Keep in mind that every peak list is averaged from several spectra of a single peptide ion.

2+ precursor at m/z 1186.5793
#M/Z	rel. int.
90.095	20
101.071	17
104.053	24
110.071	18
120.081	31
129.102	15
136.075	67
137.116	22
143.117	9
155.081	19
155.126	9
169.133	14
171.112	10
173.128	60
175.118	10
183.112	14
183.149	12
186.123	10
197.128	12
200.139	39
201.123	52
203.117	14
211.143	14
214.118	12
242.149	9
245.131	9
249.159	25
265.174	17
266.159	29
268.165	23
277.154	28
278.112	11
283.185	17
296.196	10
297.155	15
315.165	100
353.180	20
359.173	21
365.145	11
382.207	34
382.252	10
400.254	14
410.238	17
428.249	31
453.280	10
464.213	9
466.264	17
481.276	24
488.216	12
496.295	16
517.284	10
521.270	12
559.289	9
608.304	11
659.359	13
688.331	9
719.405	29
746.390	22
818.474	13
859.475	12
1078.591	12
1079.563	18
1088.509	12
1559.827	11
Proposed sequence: SINLMEMPGLN[+0.9840]VGYLSYNVQK[+0.9840] [speculative, 30%]; SINLMEMPGLNVGYLSYNVQ[+0.9840]K[+0.9840] [speculative, 30%]; SINLMEMPGLNVGYLSYN[+0.9840]VQK[+0.9840] [speculative, 30%]
Positional isomers that this scan does not fully resolve.
Source protein: Dipeptide-binding protein (dppA, P23847) | Location: 281-301 | Protein's organism: Escherichia coli
Fragment ions for the leading candidate: 315.165 b3, 136.075 imm(Y), 173.128 a2, 201.123 b2, 428.249 b4, 104.053 imm(M), 268.165 int(PGL), 359.173 int(NLM), 101.071 imm(Q), 410.238 b4-H2O, 297.155 b3-H2O, 183.112 b2-H2O, 400.254 a4, 488.216 int(NLME), 365.145 int(SYN), 559.289 b5, 464.213 int(SYNV), 688.331 b6

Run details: Sample species: Escherichia coli. Fragmentation was carried out by HCD.